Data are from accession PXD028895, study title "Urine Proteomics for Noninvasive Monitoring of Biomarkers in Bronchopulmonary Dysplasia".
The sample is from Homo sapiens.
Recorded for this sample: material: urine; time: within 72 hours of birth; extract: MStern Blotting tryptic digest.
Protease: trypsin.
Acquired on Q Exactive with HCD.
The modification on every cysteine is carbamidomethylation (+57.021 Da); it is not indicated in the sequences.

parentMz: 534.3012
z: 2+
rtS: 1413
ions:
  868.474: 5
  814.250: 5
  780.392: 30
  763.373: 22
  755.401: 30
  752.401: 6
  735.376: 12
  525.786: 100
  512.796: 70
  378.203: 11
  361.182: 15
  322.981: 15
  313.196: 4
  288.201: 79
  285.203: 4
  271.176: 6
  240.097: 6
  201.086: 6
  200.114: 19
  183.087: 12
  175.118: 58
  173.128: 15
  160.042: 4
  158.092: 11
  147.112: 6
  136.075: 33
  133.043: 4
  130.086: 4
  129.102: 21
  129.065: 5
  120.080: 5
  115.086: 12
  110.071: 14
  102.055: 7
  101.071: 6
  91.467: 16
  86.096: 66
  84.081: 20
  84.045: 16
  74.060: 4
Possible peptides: {"(+43.01)-RIPGSPEIR": 0.85, "other": 0.15}
Mods: carbamylation on the N-terminus | Elemental formula: C45H78N16O14 | Monoisotopic mass: 1066.5883 Da | Mass error: -0.5 ppm | Backbone bonds with an ion: 4 of 8 | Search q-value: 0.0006 | Species: Homo sapiens | Precursor neutral mass: 1066.588 Da | Stretches of unproven order: P3-E7
Annotation: 175.12 [y1] | 288.20 [y2] | 755.40 [y7] | 378.20 [y7(2+)] | 200.11 [b1] | 313.20 [b2] | 780.39 [b7] | 158.09 [y1-NH3] | 271.18 [y2-NH3] | 763.37 [b7-NH3] | 285.20 [a2] | 752.40 [a7] | 525.79 [parent-NH3(2+)] | 84.05 [immonium E-H2O] | 86.10 [immonium L/I] | 102.06 [immonium E]